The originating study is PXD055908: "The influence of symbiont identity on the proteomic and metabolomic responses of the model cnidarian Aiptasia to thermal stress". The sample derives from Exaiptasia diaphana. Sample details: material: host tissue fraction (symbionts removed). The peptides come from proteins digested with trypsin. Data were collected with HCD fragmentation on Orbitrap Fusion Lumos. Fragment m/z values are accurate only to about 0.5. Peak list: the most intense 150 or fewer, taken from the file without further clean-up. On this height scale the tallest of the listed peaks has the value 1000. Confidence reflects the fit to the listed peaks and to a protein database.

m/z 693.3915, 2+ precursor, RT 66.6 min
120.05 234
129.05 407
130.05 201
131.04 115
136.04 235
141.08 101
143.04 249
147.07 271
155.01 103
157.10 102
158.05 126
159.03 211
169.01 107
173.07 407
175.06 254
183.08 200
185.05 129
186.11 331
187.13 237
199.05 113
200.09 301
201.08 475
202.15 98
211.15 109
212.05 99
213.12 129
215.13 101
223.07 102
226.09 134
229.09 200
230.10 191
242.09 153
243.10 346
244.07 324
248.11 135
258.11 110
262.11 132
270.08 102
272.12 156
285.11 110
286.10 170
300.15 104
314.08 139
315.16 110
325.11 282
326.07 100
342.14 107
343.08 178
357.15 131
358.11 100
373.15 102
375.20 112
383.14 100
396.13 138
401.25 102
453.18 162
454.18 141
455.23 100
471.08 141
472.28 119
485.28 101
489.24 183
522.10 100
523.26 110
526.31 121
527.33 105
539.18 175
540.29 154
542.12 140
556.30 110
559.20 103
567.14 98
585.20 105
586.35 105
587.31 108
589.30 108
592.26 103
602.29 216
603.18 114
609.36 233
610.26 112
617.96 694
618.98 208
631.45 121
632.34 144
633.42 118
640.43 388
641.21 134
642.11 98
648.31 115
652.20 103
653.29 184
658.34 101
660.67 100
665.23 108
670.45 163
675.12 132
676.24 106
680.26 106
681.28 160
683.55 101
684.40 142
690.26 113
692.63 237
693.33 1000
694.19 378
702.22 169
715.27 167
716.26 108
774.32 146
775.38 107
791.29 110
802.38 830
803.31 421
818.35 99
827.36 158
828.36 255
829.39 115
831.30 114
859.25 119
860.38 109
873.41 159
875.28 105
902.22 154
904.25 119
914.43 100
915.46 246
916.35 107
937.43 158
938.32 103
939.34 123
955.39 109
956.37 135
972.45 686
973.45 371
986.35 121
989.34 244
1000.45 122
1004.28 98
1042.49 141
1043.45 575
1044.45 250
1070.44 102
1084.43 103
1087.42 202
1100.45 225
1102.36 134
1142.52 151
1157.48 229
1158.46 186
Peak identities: y1 +R = 175.06, y3 +TV = 375.20, y4 +N = 489.24, y5 +L = 602.29, y6 +L = 715.27, y7 +S = 802.38, y8 +I = 915.46, y9 +G = 972.45, y10 +A = 1043.45, b2 +EV = 229.09, b3 +N = 343.08, b5 +AG = 471.08, y1-NH3 = 158.05, y3-H2O = 357.15, b3-H2O = 325.11, b4-H2O = 396.13, b5-H2O = 453.18, b7-H2O = 653.29, a2 = 201.08, prec-H2O++ = 684.40, y7 isotope = 803.31, y8 isotope = 916.35, y9 isotope = 973.45, y10 isotope = 1044.45
Sequence: EVNAGISLLNTVR (almost certain)
Chemical formula: C59H104N18O20; Precursor error: +0.7 ppm; Share of listed intensity explained: 25%; Protein: Dynein heavy chain, cytoplasmic (A0A913YV47); Position in protein: 4430-4442; Protein's organism: Exaiptasia diaphana; Observed mass: 1384.768 Da; Residues the ladder does not order: E1-V2, T11-V12